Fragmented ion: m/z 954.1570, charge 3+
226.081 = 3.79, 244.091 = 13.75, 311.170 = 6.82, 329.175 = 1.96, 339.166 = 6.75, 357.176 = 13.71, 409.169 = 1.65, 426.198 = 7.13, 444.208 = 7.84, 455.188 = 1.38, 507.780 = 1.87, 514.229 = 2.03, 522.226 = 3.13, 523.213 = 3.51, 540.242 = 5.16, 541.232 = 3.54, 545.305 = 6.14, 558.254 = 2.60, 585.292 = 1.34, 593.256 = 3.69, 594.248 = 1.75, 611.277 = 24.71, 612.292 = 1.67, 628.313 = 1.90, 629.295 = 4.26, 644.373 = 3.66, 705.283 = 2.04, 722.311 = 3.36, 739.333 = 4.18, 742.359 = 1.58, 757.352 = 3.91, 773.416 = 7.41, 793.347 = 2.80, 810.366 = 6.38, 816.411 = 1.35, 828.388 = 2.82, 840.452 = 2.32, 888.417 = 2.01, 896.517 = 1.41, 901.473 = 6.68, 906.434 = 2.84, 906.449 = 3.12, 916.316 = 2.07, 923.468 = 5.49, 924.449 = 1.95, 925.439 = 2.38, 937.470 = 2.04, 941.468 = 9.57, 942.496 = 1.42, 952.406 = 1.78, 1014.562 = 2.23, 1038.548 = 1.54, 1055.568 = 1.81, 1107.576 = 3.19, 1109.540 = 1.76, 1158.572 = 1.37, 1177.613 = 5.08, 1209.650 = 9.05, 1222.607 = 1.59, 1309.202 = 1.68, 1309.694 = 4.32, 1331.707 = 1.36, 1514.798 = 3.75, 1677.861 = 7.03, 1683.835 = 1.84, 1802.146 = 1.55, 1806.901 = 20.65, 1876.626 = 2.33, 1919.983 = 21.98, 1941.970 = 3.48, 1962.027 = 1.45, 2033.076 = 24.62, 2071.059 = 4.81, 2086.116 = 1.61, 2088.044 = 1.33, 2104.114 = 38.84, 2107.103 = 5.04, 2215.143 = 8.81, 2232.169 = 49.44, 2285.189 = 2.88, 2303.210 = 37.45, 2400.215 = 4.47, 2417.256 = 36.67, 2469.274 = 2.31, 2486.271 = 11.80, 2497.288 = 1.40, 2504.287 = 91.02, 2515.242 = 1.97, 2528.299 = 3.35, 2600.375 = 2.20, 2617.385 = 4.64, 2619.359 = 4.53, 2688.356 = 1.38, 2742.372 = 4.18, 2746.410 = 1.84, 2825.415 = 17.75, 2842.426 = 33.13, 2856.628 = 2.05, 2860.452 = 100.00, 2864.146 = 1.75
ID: ENISNAQALLEYHLSYLQEVEQLR [almost certain, 99%]
Modifications: none
Calculated monoisotopic mass: 2859.4403 Da
Mass error: +3.1 ppm
Bonds covered: 18 of 23
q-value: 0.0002
Protein: RNA-binding protein FXR2 (FXR2, P51116)
Peak assignments: b2-H2O+ = 226.081, b2+ = 244.091, b3-H2O+ = 339.166, b3+ = 357.176, b4-H2O+ = 426.198, b4+ = 444.208, y8++ = 507.780, b5-H2O+ = 540.242, b5-NH3+ = 541.232, y4+ = 545.305, b5+ = 558.254, b6-H2O+ = 611.277, b6+ = 629.295, y5+ = 644.373, b7-H2O+ = 739.333, b13++ = 742.359, b7+ = 757.352, y6+ = 773.416, b8-H2O+ = 810.366, b8+ = 828.388, y7+ = 901.473, b9-H2O+ = 923.468, b9-NH3+ = 924.449, b9+ = 941.468, y8+ = 1014.562, y18-H2O++ = 1107.576, b20++ = 1158.572, y9+ = 1177.613, y22++ = 1309.202, y22++ isotope = 1309.694, y12+ = 1514.798, y13+ = 1677.861, b15+ = 1683.835, y14+ = 1806.901, y15+ = 1919.983, b17-H2O+ = 1941.970, y16+ = 2033.076, y17-H2O+ = 2086.116, b18+ = 2088.044, y17+ = 2104.114, y18-NH3+ = 2215.143, y18+ = 2232.169, y19-H2O+ = 2285.189, y19+ = 2303.210, y20-NH3+ = 2400.215, y20+ = 2417.256, y21-H2O+ = 2486.271, y21+ = 2504.287, y22-NH3+ = 2600.375, y22+ = 2617.385, precursor+ = 2860.452

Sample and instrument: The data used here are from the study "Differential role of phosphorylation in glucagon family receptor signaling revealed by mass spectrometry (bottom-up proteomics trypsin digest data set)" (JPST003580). Sample from Homo sapiens. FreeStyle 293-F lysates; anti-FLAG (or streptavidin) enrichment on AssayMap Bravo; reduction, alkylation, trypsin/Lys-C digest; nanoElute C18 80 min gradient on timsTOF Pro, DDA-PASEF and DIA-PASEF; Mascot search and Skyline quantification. Sample details: strain: FreeStyle 293-F; material: cells; treatment: biotinylated GCGR antagonist; dose: 1 µM; time: 10 min. Proteins were digested with trypsin.